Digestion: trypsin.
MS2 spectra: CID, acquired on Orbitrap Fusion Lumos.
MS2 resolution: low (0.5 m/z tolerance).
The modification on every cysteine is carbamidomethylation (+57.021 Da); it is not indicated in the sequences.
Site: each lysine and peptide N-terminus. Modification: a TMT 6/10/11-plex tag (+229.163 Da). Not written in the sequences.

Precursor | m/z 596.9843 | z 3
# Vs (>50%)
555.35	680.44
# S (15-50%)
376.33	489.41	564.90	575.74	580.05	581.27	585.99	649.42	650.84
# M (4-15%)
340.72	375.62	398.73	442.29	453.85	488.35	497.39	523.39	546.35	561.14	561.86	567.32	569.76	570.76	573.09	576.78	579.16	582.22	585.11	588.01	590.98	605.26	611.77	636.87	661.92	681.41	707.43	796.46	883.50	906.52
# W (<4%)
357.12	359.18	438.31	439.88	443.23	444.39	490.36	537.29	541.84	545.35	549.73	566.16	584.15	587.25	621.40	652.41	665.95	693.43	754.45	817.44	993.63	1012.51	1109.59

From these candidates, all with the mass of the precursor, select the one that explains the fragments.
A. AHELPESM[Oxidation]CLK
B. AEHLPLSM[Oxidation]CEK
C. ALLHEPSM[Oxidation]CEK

Choice A (AHELPESM[Oxidation]CLK).

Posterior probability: 99%
Peaks accounted for:
ion	m/z
y1	376.33
y2	489.41
y3	649.42
y4	796.46
y4++	398.73
y5	883.50
y5++	442.29
y6	1012.51
y7	1109.59
y7++	555.35
b2	438.31
b3	567.32
b4	680.44
b4++	340.72
b6	906.52
b6++	453.85
b7	993.63
b8++	570.76
b9++	650.84
b10++	707.43
y7-H2O++	546.35
b8-H2O++	561.86
p-H2O+++	590.98
y2 isotope	490.36
b4 isotope	681.41